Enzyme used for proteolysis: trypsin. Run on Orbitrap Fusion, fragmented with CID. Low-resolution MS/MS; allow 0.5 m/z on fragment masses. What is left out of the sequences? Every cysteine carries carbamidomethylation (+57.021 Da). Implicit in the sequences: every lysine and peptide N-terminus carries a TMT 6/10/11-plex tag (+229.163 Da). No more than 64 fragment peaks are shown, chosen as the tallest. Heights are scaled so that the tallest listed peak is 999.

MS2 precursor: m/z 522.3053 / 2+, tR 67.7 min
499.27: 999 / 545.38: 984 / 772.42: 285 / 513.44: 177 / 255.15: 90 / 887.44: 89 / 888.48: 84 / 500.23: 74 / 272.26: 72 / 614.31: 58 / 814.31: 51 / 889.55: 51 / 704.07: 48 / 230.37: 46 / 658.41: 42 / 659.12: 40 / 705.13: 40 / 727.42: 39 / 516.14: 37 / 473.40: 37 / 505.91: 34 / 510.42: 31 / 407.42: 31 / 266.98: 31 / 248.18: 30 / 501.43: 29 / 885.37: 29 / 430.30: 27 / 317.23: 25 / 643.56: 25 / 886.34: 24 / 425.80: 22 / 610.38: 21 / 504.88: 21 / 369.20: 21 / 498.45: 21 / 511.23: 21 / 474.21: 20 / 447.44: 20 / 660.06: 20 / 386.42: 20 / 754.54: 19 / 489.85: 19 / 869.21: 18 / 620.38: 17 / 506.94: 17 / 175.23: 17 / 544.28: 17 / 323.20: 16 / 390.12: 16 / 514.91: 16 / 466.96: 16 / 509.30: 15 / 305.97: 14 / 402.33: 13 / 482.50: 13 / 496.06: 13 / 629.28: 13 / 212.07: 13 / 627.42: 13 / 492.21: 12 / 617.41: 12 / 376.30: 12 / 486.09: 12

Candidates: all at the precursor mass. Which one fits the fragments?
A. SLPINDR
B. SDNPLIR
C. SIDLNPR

SIDLNPR, candidate C.

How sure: almost certain, 99%
Assigned peaks:
255.15: y2-NH3
272.26: y2
317.23: b1
369.20: y3-NH3
430.30: b2
499.27: y4
500.23: y4 13C
513.44: prec-H2O²⁺
545.38: b3
614.31: y5
658.41: b4
727.42: y6
772.42: b5